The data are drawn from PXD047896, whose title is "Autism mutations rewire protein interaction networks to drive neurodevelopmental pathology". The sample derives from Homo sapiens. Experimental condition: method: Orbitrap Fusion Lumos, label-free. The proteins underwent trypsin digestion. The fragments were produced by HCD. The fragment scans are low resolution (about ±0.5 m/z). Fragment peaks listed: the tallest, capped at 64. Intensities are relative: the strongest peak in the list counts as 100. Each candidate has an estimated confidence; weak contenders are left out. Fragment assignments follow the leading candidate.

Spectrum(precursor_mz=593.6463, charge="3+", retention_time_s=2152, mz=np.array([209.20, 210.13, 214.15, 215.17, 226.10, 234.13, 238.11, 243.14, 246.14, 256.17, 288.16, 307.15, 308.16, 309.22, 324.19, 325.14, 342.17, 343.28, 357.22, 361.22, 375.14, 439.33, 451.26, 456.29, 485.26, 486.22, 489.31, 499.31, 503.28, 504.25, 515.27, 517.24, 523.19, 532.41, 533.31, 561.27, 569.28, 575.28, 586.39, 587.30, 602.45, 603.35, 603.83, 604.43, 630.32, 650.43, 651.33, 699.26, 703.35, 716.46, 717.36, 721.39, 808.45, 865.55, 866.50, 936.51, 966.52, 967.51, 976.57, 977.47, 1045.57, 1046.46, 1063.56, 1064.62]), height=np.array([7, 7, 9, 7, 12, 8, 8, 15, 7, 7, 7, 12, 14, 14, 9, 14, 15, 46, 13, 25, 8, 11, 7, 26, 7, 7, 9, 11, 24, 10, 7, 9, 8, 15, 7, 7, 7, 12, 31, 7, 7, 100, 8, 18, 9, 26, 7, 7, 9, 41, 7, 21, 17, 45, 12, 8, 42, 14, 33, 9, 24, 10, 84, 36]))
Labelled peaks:
mz,ion
226.10,b2-NH3
243.14,b2
246.14,y2
324.19,b3-H2O
342.17,b3
343.28,y3
361.22,y6²⁺
439.33,b4-NH3
456.29,b4
485.26,y4-H2O
503.28,y4
504.25,y4 13C
532.41,y10²⁺
586.39,b5-NH3
587.30,b5-NH3 13C
603.35,b5
630.32,b12-NH3²⁺ or b12-H2O²⁺
650.43,y5
651.33,y5 13C
703.35,y6-H2O
716.46,b6
717.36,b6 13C
721.39,y6
808.45,y7
865.55,y8
866.50,y8 13C
966.52,y9
967.51,y9 13C
1045.57,y10-H2O
1046.46,y10-H2O 13C
1063.56,y10
1064.62,y10 13C
What it could be:
1. NKVNFIPTGSAFC[Carbamidomethyl]PVK [near certain, 99%]
Modifications: carbamidomethylation on C13
Chemical formula: C81H127N21O22S
Calculated monoisotopic mass: 1777.9185 Da
Precursor mass error: -0.8 ppm
Intensity explained: 71%
Bond coverage: 13 of 15
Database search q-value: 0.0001
Source protein: Glucocorticoid-induced transcript 1 protein (GLCCI1, Q86VQ1)
Protein positions: 449-464
Species: Homo sapiens